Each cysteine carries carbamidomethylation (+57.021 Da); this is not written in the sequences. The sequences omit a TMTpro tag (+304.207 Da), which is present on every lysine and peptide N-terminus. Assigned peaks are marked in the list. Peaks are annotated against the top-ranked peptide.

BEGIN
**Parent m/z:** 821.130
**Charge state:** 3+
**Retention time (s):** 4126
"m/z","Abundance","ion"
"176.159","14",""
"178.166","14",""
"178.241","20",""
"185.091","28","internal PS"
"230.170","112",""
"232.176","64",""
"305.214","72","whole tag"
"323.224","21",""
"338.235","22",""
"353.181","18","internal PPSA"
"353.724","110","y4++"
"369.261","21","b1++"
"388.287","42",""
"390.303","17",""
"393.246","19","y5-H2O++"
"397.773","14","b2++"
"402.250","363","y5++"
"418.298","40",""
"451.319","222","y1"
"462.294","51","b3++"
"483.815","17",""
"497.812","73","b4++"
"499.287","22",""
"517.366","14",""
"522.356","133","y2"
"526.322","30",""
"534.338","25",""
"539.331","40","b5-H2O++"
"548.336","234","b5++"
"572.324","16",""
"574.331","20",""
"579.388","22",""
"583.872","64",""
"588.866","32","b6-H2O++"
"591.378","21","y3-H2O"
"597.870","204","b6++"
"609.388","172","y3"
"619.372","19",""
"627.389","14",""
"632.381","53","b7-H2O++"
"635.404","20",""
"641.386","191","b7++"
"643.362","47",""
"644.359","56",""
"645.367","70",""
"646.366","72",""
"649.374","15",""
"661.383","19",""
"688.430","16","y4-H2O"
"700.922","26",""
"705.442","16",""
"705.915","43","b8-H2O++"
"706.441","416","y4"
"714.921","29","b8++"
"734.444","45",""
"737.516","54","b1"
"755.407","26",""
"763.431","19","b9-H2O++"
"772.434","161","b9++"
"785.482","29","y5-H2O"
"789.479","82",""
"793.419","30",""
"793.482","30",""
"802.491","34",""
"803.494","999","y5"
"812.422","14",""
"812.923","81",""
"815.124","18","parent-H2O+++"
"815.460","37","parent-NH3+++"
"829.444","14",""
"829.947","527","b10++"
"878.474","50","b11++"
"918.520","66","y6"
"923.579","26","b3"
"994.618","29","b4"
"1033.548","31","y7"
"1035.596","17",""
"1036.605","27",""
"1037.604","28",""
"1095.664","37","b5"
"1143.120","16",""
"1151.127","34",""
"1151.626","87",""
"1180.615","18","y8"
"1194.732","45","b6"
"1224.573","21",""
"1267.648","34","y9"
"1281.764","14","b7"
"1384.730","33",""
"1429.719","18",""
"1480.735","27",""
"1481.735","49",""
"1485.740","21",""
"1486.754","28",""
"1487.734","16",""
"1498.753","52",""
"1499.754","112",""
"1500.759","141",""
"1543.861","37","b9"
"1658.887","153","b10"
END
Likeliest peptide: KGEATVSFDDPPSAK, 99%
Mods: only the fixed ones; Molecular formula: C91[13C]21H180N20[15N]6O34; Intensity explained: 71%; Cleavages seen: 14 of 14; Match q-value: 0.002; Observed mass: 2460.368 Da; Cleavage: one end was not made by the enzyme

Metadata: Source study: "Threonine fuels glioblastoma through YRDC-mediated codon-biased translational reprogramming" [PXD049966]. Sample from Homo sapiens. Conditions of this sample: strain: GSC456; material: glioblastoma stem cells; health: glioblastoma; fraction: 04. Digestion protease: trypsin. These are HCD spectra acquired on Orbitrap Fusion Lumos.